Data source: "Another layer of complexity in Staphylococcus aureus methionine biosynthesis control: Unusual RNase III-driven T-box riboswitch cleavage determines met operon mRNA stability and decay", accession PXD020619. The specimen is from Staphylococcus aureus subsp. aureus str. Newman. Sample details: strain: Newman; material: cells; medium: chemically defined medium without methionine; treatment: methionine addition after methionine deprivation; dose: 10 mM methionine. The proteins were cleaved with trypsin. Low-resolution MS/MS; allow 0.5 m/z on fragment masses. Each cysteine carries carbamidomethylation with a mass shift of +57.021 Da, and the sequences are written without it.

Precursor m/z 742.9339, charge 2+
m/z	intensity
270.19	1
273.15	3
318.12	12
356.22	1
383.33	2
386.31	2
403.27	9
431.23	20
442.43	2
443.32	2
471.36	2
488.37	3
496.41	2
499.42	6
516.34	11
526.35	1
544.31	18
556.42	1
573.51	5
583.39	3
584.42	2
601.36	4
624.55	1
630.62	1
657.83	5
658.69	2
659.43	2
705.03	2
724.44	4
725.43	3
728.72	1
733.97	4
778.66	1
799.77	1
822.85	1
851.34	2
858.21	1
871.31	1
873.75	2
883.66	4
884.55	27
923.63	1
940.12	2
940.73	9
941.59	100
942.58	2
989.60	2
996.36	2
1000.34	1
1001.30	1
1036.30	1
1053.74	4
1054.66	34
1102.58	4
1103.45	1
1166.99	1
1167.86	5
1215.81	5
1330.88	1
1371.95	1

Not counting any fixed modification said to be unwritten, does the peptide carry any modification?
Yes, the peptide bears a heavy SILAC label on K13.

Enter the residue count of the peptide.
A total of 13 residues.

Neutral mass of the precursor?
M = (m/z − 1.00728) × 2 = 1483.853 Da.

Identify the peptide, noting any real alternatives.
IGFLLGPQYLIDK[+8.0142] (confidence 0.99)

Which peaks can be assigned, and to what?
941.59 y8
1054.66 y9
884.55 y7
431.23 b4
544.31 b5
318.12 b3
516.34 a5
403.27 a4
573.51 a6
1215.81 b11
1167.86 y10
657.83 y11(2+)
733.97 precursor-H2O(2+)
601.36 b6
1102.58 b10
583.39 b6-H2O
471.36 y8(2+)
989.60 b9
942.58 y8 iso1
1103.45 b10 iso1

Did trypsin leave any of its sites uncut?
Count: 0.

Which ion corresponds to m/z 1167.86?
m/z 1167.86 represents y10, namely the last 10 residues (LLGPQYLIDK), charge 1+.